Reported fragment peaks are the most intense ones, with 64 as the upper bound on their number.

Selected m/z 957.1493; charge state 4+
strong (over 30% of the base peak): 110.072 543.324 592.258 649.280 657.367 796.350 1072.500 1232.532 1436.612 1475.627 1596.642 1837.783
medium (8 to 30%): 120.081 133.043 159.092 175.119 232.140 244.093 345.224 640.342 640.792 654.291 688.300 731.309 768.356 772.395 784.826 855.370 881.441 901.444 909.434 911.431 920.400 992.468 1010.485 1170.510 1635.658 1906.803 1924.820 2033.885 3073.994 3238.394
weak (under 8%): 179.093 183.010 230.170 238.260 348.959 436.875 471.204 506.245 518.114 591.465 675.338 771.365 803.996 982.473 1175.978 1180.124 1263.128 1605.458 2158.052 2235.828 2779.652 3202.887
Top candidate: [+229.1629]-SC[+57.0215]DGFLTC[+57.0215]HEC[+57.0215]LQSHEC[+57.0215]GWC[+57.0215]GNEDNPTLGR - 99%
Chemical formula: C152[13C]4H234N47[15N]O55S5
Calculated mass: 3824.5697 Da
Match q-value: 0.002
Protein: Multiple epidermal growth factor-like domains protein 8 (MEGF8, Q7Z7M0)
Residues: 1005-1034
Taxon: Homo sapiens
Observed mass: 3824.568 Da
Residues whose order the peaks leave open: S1-D3, H15-E16, G18-W19, G21-N22, P26-T27
Explained peaks: y1 at 175.119 | y2 at 232.140 | y3 at 345.224 | y5 at 543.324 | y6 at 657.367 | y7 at 772.395 | y8 at 901.444 | y10 at 1072.500 | y11 at 1232.532 | y13 at 1475.627 | y14 at 1635.658 | b3 at 592.258 | b4 at 649.280 | b5 at 796.350 | b6 at 909.434 | b7 at 1010.485 | b8 at 1170.510 | b9^2 at 654.291 | b10 at 1436.612 | b11 at 1596.642 | b12^2 at 855.370 | b13 at 1837.783 | b14 at 1924.820 | b17^2 at 1175.978 | y6-NH3 at 640.342 | b7-H2O at 992.468 | b14-H2O at 1906.803 | a5 at 768.356 | a6 at 881.441 | internal NE at 244.093 | imm. H at 110.072 | imm. F at 120.081 | imm. C(cam) at 133.043 | imm. W at 159.092 | intact tag at 230.170

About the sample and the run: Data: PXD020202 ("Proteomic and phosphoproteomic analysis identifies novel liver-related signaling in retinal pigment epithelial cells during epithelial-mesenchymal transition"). The sample under study is from Homo sapiens. Conditions of this sample: strain: hiPSC-derived retinal pigment epithelium (from IMR-90 fibroblast iPSCs); material: cells. Proteins were cut into peptides with trypsin. Spectrometer: Q Exactive. Processing: isotope clusters collapsed and converted to charge 1; other peaks left as measured.